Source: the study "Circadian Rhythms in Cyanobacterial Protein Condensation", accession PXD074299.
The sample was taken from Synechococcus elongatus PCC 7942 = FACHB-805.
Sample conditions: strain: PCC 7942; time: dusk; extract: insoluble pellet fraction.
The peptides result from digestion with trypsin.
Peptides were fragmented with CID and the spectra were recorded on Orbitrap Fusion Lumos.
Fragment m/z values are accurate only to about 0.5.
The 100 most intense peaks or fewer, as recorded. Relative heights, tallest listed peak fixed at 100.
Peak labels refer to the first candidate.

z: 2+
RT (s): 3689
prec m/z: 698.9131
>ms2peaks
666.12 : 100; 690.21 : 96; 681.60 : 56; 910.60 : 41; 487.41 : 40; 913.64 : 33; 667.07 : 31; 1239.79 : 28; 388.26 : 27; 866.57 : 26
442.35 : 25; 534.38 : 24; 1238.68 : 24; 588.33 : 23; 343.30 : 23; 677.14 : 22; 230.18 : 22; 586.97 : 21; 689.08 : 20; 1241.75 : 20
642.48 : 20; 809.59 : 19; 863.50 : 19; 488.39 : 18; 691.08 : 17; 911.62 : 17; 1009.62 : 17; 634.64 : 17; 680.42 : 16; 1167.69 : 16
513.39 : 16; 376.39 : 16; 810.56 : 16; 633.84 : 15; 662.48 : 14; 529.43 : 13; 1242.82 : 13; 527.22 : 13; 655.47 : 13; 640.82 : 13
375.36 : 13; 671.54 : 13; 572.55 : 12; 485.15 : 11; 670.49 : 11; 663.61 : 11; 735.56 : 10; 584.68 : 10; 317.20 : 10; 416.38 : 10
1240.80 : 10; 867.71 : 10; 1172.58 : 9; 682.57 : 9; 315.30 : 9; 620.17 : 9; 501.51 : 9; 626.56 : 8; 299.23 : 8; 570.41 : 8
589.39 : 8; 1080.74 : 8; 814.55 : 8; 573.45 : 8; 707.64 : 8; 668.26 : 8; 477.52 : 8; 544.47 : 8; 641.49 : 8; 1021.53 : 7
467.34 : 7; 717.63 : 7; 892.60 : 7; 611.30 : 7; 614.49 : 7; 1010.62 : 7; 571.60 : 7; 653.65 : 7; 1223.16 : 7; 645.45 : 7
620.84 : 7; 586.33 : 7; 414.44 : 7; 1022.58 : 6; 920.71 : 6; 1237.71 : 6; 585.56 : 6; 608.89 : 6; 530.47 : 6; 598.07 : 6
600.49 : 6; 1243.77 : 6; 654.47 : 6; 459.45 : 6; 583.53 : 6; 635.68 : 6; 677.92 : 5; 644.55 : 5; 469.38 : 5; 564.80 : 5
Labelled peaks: 317.20 is b1, 376.39 is y1, 388.26 is b2, 469.38 is b3-18, 487.41 is b3, 534.38 is y3, 570.41 is b4-18, 588.33 is b4, 589.39 is b4+i, 644.55 is y4-18, 645.45 is y4-17, 662.48 is y4, 690.21 is p-18(2+), 735.56 is b5, 809.59 is y5, 863.50 is b6, 910.60 is y6, 911.62 is y6+i, 1009.62 is y7, 1010.62 is y7+i, 1021.53 is b8, 1080.74 is y8
Match: [TMT6plex]-SAVTFQGTK[TMT6plex]
Match confidence: 99%
PTMs: a TMT 6/10/11-plex tag on the N-terminus and a TMT 6/10/11-plex tag on K9; Formula: C57[13C]8H107N13[15N]2O18; Error: -0.8 ppm; Protein: Inner membrane protein-like (Synpcc7942_1617, Q31MS2); Taxon: Synechococcus elongatus; Precursor neutral mass: 1395.812 Da; Order taken from the database: G7-T8